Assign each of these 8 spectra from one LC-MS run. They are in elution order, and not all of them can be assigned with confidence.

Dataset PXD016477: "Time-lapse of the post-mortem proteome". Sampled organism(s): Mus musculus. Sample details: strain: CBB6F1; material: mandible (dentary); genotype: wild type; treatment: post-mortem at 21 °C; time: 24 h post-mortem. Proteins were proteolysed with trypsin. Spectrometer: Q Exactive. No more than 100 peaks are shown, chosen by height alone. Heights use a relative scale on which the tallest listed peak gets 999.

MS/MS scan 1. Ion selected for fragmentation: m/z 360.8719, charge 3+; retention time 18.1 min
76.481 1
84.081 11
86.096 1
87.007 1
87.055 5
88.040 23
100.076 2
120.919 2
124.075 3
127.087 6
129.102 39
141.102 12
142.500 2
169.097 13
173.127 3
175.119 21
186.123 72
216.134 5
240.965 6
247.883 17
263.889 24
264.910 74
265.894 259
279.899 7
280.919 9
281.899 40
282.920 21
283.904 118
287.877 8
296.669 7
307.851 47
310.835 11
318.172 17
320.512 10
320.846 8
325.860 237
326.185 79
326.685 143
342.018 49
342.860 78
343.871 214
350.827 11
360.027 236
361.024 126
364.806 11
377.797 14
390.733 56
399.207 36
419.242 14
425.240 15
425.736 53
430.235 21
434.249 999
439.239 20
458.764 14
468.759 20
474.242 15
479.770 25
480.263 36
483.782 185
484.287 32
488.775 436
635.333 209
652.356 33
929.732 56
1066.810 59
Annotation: [(175.119, "y1 +R"), (399.207, "y3 +HS"), (652.356, "y5 +PR"), (326.685, "y5 2+"), (390.733, "y6 2+ +K"), (434.249, "y7 2+ +S"), (483.782, "y8 2+ +V"), (635.333, "y5-NH3"), (318.172, "y5-NH3 2+"), (425.240, "y7-H2O 2+"), (425.736, "y7-NH3 2+"), (87.055, "a1"), (186.123, "a2"), (216.134, "int SK"), (84.081, "imm(K-NH3)"), (484.287, "y8 2+ iso1")]
Rank 1: NVSKPRHSR
How sure: probable
Elemental formula: C44H77N19O13 | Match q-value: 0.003 | Protein match: Large ribosomal subunit protein eL36 (Rpl36, P47964) | Observed mass: 1079.594 Da

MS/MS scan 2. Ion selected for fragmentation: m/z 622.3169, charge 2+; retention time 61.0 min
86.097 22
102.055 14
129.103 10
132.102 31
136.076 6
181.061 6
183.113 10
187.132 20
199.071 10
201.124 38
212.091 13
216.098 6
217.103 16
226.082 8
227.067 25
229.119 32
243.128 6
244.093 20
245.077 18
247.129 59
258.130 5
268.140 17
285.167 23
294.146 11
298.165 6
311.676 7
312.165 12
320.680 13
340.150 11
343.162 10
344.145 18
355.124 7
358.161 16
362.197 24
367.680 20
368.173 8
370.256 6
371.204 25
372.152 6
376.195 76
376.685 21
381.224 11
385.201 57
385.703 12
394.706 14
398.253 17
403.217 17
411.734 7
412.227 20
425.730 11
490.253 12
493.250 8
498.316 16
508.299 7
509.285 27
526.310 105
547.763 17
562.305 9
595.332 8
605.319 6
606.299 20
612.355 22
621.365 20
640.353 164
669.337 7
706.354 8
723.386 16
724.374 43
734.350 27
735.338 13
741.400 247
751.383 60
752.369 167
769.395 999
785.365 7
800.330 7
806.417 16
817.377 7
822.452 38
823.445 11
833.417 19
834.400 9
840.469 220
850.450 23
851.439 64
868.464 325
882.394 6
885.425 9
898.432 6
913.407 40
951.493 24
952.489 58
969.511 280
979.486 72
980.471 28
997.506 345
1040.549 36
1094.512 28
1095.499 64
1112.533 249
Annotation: none
Rank 1: unidentified
Observed mass: 1242.619 Da

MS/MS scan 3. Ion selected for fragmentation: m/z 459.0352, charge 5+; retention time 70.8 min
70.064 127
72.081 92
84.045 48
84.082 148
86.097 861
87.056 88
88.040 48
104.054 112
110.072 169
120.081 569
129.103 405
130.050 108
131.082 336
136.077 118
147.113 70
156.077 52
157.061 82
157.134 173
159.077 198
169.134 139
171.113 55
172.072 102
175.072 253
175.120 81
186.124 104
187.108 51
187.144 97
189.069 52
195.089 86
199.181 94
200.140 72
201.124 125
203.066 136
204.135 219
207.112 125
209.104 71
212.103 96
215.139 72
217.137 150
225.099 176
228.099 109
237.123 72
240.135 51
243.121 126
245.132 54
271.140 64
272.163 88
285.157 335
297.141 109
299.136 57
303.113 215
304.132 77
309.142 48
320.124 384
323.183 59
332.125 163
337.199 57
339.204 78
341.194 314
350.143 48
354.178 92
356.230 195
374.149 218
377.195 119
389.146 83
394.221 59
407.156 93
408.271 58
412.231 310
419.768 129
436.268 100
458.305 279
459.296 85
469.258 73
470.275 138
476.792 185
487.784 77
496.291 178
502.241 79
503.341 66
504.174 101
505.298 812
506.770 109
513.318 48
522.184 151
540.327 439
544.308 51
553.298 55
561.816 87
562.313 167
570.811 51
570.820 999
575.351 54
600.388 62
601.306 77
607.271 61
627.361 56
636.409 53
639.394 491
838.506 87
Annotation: none
Rank 1: unassigned
Observed mass: 2290.140 Da

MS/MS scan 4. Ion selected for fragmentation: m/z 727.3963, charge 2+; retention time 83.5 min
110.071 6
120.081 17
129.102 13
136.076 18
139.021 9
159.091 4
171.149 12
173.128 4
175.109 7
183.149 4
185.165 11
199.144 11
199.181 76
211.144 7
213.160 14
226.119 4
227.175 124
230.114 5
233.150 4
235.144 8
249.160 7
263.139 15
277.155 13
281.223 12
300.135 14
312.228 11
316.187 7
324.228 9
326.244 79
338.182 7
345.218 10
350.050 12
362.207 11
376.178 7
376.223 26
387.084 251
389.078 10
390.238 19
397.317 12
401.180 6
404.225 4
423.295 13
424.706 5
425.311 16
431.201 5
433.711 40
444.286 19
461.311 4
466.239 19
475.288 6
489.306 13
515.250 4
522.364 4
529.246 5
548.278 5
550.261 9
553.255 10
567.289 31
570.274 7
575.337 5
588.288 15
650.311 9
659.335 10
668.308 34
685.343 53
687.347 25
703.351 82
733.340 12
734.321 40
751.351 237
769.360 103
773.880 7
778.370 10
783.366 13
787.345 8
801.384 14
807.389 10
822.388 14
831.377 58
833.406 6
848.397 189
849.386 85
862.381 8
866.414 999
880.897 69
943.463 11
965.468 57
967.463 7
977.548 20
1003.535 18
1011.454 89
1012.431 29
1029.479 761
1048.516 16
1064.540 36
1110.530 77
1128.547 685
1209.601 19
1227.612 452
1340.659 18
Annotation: none
Rank 1: not identified
Observed mass: 1452.778 Da

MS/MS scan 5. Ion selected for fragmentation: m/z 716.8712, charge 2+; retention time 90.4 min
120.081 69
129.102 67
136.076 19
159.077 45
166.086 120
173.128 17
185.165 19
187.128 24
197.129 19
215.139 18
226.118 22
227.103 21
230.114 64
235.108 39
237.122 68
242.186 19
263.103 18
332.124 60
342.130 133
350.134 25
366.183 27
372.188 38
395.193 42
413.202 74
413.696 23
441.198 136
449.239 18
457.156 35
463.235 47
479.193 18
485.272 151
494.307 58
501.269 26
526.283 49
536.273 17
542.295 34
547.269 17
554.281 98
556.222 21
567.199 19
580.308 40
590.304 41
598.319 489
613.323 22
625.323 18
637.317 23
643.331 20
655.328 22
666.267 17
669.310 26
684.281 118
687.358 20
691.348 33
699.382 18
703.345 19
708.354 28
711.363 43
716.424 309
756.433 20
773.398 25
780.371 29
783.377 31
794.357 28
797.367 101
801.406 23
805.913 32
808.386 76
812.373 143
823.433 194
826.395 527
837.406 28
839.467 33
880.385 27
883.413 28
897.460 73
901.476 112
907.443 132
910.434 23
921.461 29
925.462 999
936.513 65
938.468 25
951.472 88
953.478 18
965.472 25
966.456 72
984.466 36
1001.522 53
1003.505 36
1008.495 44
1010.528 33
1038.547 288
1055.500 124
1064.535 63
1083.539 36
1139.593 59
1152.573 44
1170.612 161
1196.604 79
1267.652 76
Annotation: none
Rank 1: none found
Observed mass: 1431.728 Da

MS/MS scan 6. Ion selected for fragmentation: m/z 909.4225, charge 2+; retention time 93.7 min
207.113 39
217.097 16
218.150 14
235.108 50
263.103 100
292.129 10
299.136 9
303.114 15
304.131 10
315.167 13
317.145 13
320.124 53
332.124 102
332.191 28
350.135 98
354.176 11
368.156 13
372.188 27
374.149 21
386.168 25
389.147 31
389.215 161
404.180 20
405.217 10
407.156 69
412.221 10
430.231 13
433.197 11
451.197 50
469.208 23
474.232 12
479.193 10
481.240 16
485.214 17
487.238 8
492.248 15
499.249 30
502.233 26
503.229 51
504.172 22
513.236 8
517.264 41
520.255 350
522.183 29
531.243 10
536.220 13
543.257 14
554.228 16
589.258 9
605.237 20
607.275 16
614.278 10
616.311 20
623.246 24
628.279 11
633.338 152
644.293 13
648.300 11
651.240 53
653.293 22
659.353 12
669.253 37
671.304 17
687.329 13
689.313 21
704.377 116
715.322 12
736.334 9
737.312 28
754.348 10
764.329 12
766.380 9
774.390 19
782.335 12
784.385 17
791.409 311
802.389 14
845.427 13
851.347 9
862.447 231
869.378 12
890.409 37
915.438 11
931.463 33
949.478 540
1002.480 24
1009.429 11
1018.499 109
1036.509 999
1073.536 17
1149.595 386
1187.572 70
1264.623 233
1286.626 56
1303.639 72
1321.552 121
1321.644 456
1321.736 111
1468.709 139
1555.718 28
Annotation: none
Rank 1: no confident match
Observed mass: 1816.830 Da

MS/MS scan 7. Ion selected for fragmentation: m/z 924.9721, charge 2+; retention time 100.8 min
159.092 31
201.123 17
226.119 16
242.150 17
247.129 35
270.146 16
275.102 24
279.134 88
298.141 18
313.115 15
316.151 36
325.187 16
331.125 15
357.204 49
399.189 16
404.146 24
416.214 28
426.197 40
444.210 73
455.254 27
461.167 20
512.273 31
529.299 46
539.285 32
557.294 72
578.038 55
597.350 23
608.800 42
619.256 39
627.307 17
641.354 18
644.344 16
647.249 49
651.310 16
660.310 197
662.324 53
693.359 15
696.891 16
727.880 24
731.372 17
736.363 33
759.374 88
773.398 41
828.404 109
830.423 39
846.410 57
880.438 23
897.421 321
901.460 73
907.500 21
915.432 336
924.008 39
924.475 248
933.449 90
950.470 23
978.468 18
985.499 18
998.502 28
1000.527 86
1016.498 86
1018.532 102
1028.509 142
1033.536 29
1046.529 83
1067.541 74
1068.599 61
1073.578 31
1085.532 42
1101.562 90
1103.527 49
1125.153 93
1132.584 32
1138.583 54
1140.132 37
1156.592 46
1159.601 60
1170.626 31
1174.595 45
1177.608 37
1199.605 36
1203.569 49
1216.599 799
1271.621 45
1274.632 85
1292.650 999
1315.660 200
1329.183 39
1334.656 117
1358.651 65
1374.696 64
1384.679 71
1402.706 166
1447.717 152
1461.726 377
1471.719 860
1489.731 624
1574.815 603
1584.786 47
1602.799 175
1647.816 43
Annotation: none
Rank 1: unknown
Observed mass: 1847.930 Da

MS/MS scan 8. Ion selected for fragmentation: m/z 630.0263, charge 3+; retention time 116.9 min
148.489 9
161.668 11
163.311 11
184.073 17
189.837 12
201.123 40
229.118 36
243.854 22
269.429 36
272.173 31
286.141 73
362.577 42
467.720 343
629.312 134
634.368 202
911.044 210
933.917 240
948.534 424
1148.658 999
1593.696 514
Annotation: [(272.173, "y2 +PR"), (634.368, "y5 +SFK"), (948.534, "y7 +WK"), (1148.658, "y9 +SI"), (229.118, "b2 +LD"), (286.141, "b3 +G"), (201.123, "a2")]
Rank 1: LDGLDLISIWKSFKPR
How sure: probable
Elemental formula: C89H142N22O23 | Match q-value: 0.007 | Observed mass: 1887.057 Da